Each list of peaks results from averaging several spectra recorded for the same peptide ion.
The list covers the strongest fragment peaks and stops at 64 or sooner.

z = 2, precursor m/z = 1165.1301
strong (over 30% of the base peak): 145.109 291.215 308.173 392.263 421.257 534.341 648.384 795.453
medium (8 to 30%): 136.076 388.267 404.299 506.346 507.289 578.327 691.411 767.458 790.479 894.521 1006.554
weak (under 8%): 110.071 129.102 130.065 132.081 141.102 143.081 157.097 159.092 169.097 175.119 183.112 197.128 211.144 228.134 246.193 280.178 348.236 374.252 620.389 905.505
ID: [iTRAQ4plex]-YIINFVSNLDTDVLADTK[iTRAQ4plex], 99%
Mods: an iTRAQ 4-plex tag on the N-terminus and an iTRAQ 4-plex tag on K18
Theoretical neutral mass: 2328.2457 Da
Intensity explained: 88%
Backbone bonds with an ion: 14 of 17
Protein: Aminopeptidase N (M1AAP, O96935)
Location: 832-849
Taxon: Plasmodium falciparum
Matched peaks: 392.263 -> y2, 648.384 -> b4, 421.257 -> b2, 291.215 -> y1, 795.453 -> b5, 534.341 -> b3, 145.109 -> cleaved tag, 308.173 -> b1, 578.327 -> y4, 691.411 -> y5, 507.289 -> y3, 790.479 -> y6, 506.346 -> a3, 894.521 -> b6, 136.076 -> immonium Y, 767.458 -> a5, 1006.554 -> y8, 620.389 -> a4, 280.178 -> a1, 905.505 -> y7, 374.252 -> y2-H2O, 228.134 -> int(IN)

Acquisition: The sample was prepared from Plasmodium falciparum. Peptides were fragmented with HCD.